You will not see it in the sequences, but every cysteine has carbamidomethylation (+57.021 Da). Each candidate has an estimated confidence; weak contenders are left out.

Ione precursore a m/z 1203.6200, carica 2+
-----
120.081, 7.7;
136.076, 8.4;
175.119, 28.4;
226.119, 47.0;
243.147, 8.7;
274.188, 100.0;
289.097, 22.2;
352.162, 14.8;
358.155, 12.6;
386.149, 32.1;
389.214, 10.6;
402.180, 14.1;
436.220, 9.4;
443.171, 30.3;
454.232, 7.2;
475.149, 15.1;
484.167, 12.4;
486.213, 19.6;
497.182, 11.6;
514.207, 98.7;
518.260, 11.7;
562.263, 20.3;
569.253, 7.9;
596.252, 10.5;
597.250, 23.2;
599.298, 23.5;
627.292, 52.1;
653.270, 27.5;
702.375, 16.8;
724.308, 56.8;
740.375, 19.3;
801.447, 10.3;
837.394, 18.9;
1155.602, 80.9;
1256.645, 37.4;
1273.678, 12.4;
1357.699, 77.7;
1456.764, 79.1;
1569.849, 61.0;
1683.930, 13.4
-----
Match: (-17.03)-QVPQCGAIIVTTPQEVAIEDVR (confidence 0.50); or (-17.03)-QVPQCGAILVTTPQEVAIEDVR (confidence 0.50)
Precursor neutral mass: 2405.225 Da
Fragment assignments for the first candidate:
- y1+, 175.119
- int PQ, 226.119
- y2+, 274.188
- int QC, 289.097
- int PQC, 386.149
- y3+, 389.214
- int CGAI, 402.180
- b4+, 436.220
- int PQCG, 443.171
- int PQEV, 454.232
- int PQCGA, 514.207
- y4+, 518.260
- b5+, 596.252
- int PQCGAI, 627.292
- b6+, 653.270
- y6+, 702.375
- b7+, 724.308
- y7+, 801.447
- b8+, 837.394
- y10+, 1155.602
- y11+, 1256.645
- y12+, 1357.699
- y13+, 1456.764
- y14+, 1569.849

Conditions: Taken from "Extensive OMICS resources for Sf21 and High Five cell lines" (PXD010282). Organisms in this study: Spodoptera frugiperda and Trichoplusia ni. Proteogenomic resource study building genome assemblies and gene predictions for the insect cell lines Sf21 (Spodoptera frugiperda) and High Five (Trichoplusia ni). Deep proteomes of each cell line were acquired to validate predicted genes; there is no experimental treatment. Sample details: strain: Sf21; material: cells; extract: tryptic peptides, high pH reversed-phase prefractionated; method: MaxQuant Andromeda peak list, HCD FTMS. The enzyme used for digestion was trypsin. Fragment m/z values are singly charged equivalents where a charge could be assigned, and as recorded otherwise.